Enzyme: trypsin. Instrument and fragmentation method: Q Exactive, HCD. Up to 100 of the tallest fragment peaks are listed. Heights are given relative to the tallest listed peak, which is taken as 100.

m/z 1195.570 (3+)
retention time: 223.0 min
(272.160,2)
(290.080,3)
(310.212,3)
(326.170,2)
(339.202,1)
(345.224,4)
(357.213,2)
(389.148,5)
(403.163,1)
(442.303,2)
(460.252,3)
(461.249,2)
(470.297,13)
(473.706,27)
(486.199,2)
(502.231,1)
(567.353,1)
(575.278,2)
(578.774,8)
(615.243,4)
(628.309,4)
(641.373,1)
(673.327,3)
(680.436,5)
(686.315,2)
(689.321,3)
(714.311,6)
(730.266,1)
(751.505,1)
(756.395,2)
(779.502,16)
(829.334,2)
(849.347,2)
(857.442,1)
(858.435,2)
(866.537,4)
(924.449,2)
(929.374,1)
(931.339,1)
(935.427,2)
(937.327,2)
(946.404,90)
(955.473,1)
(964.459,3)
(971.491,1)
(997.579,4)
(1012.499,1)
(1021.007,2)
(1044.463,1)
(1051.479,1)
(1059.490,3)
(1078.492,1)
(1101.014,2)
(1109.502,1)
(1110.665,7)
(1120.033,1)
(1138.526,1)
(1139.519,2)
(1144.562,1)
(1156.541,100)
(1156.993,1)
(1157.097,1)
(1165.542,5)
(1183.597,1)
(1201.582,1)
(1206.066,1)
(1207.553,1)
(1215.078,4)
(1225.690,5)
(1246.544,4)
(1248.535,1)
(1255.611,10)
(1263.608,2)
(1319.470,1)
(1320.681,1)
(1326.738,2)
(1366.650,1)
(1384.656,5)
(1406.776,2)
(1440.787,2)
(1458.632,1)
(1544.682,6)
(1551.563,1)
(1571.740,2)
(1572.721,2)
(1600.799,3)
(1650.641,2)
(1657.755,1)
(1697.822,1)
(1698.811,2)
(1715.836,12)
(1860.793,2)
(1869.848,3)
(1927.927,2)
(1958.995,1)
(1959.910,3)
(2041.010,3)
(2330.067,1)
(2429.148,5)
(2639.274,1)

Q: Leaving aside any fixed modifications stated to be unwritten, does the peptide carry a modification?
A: Yes: carbamidomethylation on C14, carbamidomethylation on C19 and carbamidomethylation on C25.

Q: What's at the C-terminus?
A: R, that is, arginine.

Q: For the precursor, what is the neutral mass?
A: 3583.688 Da, i.e. (m/z − 1.00728) × 3.

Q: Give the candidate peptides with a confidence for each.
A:
1) KLDIPLVSMLDTNC[Carbamidomethyl]DPDLC[Carbamidomethyl]EVPIPC[Carbamidomethyl]NDDAVR, 90%

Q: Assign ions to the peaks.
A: y3 at 345.224, y4 at 460.252, y5 at 575.278, y6 at 689.321, y7 at 849.347, y8 at 946.404, y8++ at 473.706, y9 at 1059.490, y10 at 1156.541, y10++ at 578.774, y11 at 1255.611, y11++ at 628.309, y12 at 1384.656, y13 at 1544.682, y14 at 1657.755, y16 at 1869.848, y16++ at 935.427, b3 at 357.213, b4 at 470.297, b5 at 567.353, b6 at 680.436, b7 at 779.502, b8 at 866.537, b9 at 997.579, b10 at 1110.665, b11 at 1225.690, b12 at 1326.738, b13 at 1440.787, b14 at 1600.799, b15 at 1715.836, b17 at 1927.927, b17++ at 964.459, b18 at 2041.010, b18++ at 1021.007, b19++ at 1101.014, b20 at 2330.067, b20++ at 1165.542, b21 at 2429.148, b21++ at 1215.078, b22++ at 1263.608, b23 at 2639.274, y8-NH3 at 929.374, y10-H2O at 1138.526, y10-NH3 at 1139.519, y12-H2O at 1366.650, b3-H2O at 339.202, b15-H2O at 1697.822, b15-NH3 at 1698.811, b18-NH3++ at 1012.499, b21-H2O++ at 1206.066, a4 at 442.303, a7 at 751.505, int C[Carbamidomethyl]E at 290.080, int PLV at 310.212, int DIP at 326.170, int DLC[Carbamidomethyl] at 389.148, int LC[Carbamidomethyl]E at 403.163, int PDLC[Carbamidomethyl] at 486.199, int LC[Carbamidomethyl]EV at 502.231, int PDLC[Carbamidomethyl]E at 615.243, int PLVSML at 641.373, int PDLC[Carbamidomethyl]EV at 714.311

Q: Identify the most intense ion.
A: The peak at m/z 1156.541 is the ion y10, which here means the last 10 residues (PIPCNDDAVR), charge 1+.

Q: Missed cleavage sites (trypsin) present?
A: 1 (after K1).

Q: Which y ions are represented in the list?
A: y3, y4, y5, y6, y7, y8, y9, y10, y11, y12, y13, y14 and y16.

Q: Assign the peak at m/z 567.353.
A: That's b5 at m/z 567.353, in other words the first 5 residues (KLDIP), charge 1+.